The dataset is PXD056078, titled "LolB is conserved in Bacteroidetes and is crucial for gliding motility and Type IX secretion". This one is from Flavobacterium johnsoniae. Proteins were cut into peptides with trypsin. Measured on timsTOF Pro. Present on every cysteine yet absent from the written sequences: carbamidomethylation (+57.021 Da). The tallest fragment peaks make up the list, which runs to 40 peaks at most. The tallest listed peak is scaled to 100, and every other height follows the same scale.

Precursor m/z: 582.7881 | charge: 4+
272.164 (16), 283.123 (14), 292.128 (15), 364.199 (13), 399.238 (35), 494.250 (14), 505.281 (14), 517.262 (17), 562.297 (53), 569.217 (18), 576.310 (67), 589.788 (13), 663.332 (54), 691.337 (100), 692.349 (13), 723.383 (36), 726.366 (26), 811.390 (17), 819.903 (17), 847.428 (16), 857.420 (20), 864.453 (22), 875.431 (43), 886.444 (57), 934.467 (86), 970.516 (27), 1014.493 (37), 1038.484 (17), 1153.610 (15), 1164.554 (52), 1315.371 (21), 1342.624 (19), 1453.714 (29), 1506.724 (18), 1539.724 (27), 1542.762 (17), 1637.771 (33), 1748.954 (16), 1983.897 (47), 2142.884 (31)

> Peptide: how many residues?
18 residues.

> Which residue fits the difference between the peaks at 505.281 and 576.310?
Between the peaks lies a gap of 71.029, matching alanine (A), for which the residue mass is 71.037.

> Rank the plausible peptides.
RIEYEPSIYYQYFASDKR
How sure: 0.99

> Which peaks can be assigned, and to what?
292.128 (int(YQ)), 399.238 (b3), 505.281 (y4), 562.297 (b4), 576.310 (y5), 691.337 (b5), 723.383 (y6), 847.428 (a7), 857.420 (b7-H2O), 875.431 (b7), 886.444 (y7), 970.516 (b8-H2O), 1014.493 (y8), 1453.714 (y11), 1637.771 (y13)